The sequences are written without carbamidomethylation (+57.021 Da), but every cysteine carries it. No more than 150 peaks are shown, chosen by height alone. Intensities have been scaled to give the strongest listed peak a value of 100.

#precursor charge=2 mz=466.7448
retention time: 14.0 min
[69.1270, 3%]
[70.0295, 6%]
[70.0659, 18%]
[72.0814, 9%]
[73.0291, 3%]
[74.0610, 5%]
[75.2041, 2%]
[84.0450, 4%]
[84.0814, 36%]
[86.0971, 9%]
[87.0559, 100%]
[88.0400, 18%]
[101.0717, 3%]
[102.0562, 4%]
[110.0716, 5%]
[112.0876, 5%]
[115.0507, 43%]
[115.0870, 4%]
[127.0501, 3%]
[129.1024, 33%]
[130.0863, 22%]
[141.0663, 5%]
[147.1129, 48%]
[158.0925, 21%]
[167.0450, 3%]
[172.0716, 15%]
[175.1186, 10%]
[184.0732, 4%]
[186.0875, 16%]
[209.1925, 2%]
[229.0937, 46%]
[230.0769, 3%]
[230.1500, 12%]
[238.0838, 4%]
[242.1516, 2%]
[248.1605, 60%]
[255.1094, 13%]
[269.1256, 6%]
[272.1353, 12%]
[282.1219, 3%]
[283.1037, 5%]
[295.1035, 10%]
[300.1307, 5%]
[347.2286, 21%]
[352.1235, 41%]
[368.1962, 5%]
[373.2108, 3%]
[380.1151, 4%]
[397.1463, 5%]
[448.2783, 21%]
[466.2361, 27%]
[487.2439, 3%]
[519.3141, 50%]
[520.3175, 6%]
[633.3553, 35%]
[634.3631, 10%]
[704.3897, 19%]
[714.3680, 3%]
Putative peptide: GGNANATVTK [0.99]
PTMs: none; Elemental formula: C37H65N13O15; Monoisotopic mass: 931.4723 Da; Precursor mass error: +2.9 ppm; Explained intensity: 74%; Bonds covered: 8 of 9; Species: Homo sapiens; Precursor neutral mass: 931.475 Da
Assigned peaks:
* 87.0559 = a2
* 248.1605 = y2
* 519.3141 = y5
* 147.1129 = y1
* 229.0937 = b3
* 115.0507 = b2
* 84.0814 = imm(K-NH3)
* 633.3553 = y6
* 129.1024 = y1-H2O
* 130.0863 = y1-NH3
* 158.0925 = internal NA-CO
* 448.2783 = y4
* 347.2286 = y3
* 704.3897 = y7
* 186.0875 = internal NA
* 172.0716 = internal GN
* 230.1500 = y2-H2O
* 272.1353 = a4
* 634.3631 = y6 iso1
* 72.0814 = imm(V)
* 520.3175 = y5 iso1
* 74.0610 = imm(T)
* 300.1307 = b4
* 283.1037 = b4-NH3
* 397.1463 = b5-NH3
* 282.1219 = b4-H2O
* 373.2108 = internal ATVT

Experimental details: Sample species: Homo sapiens. Experimental condition: material: cell line; strain: JHOS4. Proteins were cut into peptides with trypsin. MS2 fragmentation method: HCD.